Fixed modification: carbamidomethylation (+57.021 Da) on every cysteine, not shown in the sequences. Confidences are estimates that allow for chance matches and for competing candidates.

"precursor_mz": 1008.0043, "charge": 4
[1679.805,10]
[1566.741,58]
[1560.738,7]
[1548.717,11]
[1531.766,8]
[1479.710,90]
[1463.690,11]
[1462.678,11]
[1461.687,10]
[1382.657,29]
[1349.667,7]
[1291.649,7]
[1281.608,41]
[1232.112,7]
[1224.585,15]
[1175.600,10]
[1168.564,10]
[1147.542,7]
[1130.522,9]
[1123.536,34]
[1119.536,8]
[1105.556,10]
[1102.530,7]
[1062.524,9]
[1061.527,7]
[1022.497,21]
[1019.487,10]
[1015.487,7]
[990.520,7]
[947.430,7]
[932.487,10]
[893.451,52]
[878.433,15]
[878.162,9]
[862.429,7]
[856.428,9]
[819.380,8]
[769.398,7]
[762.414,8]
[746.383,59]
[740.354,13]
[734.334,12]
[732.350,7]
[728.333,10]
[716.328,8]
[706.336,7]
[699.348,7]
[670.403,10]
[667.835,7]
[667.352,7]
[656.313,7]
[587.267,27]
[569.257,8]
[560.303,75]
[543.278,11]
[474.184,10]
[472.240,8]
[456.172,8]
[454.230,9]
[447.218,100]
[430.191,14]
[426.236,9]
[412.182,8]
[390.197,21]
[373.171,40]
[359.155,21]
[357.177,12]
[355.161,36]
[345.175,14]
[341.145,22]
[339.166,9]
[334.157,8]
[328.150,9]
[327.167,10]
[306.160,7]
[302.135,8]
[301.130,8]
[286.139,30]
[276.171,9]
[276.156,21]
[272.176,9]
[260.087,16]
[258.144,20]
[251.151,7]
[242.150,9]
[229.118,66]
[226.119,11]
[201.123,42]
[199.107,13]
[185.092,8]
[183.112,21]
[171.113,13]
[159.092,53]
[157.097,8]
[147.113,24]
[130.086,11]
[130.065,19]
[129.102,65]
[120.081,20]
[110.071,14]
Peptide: LDGSVDFKKNWIQYKEGFGHLSPTGTTEFWLGNEK (confident, 99%)
Mods: none
Monoisotopic mass: 4027.9745 Da
Error: +3.4 ppm
Explained intensity: 77%
Backbone bonds with an ion: 22 of 34
Protein: Fibrinogen gamma chain (FGG, P02679)
Species: Homo sapiens
Order taken from the database: L1-D2, N10-L21
Peak identities: y4 447.218; y13 1479.710; y5 560.303; b2 229.118; y1-H2O 129.102; y6 746.383; y14 1566.741; immonium W 159.092; y7 893.451; a2 201.123; y11 1281.608; b4 373.171; b4-H2O 355.161; y9 1123.536; b3 286.139; y12 1382.657; b6 587.267; y1 147.113; y8 1022.497; y2 276.156; y3 390.197; internal DGSV 359.155; immonium F 120.081; a3 258.144; internal DGS 260.087; y10 1224.585; immonium H 110.071; y4-NH3 430.191; a4 345.175; internal PT 199.107; y13 2+ 740.354; internal LG 171.113; b7 734.334; internal PTGT 357.177; y14-H2O 1548.717; y5-NH3 543.278; y1-NH3 130.086; y13-NH3 isotope 1463.690; y13-NH3 1462.678; y13-H2O 1461.687; b5-H2O 454.230; internal FK 276.171; internal IQ 242.150; b7-H2O 716.328; internal SP-CO 157.097; internal FW 334.157; internal SP 185.092; internal SVD 302.135; internal NW 301.130; b5 472.240; b6-H2O 569.257; a7 706.336; internal FW-CO 306.160; internal HL 251.151; b8 862.429; b9 990.520

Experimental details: Source organism: Homo sapiens. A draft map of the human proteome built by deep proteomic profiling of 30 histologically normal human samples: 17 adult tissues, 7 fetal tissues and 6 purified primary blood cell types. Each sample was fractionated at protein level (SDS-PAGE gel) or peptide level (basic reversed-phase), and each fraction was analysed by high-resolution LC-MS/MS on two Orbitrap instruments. Experimental condition: clinical group: histologically normal; time: adult; material: rectum; extract: basic reversed-phase peptide fractionation; method: basic reversed-phase fractionation, LTQ Orbitrap Elite; fraction: 04. The proteins underwent trypsin digestion. Fragmented using HCD.